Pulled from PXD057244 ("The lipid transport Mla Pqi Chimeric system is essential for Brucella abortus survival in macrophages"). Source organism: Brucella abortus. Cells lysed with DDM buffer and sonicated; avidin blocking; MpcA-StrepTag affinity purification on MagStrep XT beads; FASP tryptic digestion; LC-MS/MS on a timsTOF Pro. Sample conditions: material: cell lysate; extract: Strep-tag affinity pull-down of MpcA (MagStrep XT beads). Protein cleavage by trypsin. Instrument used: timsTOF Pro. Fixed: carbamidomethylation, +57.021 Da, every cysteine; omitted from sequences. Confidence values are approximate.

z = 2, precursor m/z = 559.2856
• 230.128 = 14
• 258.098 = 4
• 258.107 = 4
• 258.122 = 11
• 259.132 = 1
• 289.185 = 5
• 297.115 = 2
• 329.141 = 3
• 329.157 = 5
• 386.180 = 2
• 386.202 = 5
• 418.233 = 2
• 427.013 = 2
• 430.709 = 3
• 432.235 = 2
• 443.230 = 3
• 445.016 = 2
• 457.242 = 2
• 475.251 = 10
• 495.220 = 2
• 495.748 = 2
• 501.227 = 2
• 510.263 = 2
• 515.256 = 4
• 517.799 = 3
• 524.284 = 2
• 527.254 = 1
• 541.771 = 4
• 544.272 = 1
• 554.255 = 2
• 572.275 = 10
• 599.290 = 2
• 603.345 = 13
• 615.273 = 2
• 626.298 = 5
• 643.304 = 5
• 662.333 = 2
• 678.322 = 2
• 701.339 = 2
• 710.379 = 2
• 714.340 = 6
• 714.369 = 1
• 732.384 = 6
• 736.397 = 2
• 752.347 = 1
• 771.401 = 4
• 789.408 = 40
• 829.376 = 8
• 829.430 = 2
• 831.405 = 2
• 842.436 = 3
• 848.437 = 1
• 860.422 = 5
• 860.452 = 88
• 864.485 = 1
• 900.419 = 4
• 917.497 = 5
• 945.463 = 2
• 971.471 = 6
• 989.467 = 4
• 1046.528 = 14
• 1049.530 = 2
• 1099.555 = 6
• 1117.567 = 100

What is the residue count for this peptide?
It has 11 residues.

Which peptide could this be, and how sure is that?
AWAGEKGEAAK (99%)

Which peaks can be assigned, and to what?
a2 (230.128), int(AGE) (258.107), b2 (258.122), y3 (289.185), b3 (329.157), b4 (386.180), y8-H2O 2+ (386.202), y4 (418.233), y5-H2O (457.242), y5 (475.251), y10-NH3 2+ (515.256), y6 (603.345), b6-NH3 (626.298), y7-H2O (714.369), y7 (732.384), y8-H2O (771.401), y8 (789.408), b8 (829.376), y9-H2O (842.436), y9 (860.452), b9 (900.419), b10 (971.471), y10 (1046.528), precursor (1117.567)

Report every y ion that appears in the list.
y3, y4, y5, y6, y7, y8, y9 and y10.

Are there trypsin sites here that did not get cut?
1, on the C-terminal side of K6.